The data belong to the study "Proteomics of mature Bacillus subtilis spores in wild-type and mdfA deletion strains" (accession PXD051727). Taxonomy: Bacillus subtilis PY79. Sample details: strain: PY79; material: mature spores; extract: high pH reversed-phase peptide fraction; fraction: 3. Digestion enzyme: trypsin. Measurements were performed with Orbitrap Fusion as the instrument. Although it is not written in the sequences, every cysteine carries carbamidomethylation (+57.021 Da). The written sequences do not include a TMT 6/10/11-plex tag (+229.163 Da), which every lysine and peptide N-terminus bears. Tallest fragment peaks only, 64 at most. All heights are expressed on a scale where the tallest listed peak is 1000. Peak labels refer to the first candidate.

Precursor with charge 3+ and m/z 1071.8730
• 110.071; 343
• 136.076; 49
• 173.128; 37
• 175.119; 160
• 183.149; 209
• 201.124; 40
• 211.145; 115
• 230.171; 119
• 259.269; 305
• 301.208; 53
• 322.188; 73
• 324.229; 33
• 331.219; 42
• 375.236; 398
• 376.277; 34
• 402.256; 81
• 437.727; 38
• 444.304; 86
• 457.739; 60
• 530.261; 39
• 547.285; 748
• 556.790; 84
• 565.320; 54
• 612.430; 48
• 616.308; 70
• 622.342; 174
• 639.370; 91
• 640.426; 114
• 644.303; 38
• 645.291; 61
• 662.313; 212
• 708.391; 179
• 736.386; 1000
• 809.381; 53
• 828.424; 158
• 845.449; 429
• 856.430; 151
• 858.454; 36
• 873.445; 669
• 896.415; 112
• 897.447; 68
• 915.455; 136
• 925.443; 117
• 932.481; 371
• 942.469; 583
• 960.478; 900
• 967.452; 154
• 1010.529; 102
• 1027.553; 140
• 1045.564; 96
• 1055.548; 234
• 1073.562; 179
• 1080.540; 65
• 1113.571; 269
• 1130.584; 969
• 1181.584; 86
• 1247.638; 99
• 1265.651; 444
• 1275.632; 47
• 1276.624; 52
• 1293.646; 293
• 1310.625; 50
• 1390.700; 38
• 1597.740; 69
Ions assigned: y1 +R (175.119) | y3 +SL (375.236) | y5 +GD (547.285) | y6 +N(deam) (662.313) | y7 +F (809.381) | y8 +S (896.415) | y9 +A (967.452) | y10 +L (1080.540) | y11 +T (1181.584) | y12 +E (1310.625) | y15 +GTE (1597.740) | b1 +A (301.208) | b2 +T (402.256) | b3 +Y (565.320) | b4 +G (622.342) | b5 +N (736.386) | b6 +H (873.445) | b7 +S (960.478) | b8 +L (1073.562) | b9 +G (1130.584) | b10 +Y (1293.646) | b11 +P (1390.700) | y5-NH3 (530.261) | y6-H2O (644.303) | y6-NH3 (645.291) | b7-H2O (942.469) | b8-H2O (1055.548) | b9-H2O^2 (556.790) | b10-H2O (1275.632) | a5 (708.391) | a6 (845.449) | a7 (932.481) | a8 (1045.564) | a10 (1265.651) | SL-CO internal (173.128) | PI-CO internal (183.149) | SL internal (201.124) | PI internal (211.145) | PIL internal (324.229) | imm H (110.071) | imm Y (136.076) | whole tag (230.171)
Peptide: ATYGNHSLGYPILGTEETLASFN(deam)GDSLR
Probability: 0.99
Modifications: deamidation on N23
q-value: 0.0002
Protein match: Uncharacterized zinc protease YmxG (ymxG, Q04805)
Protein positions: 145-172
Organism: Bacillus subtilis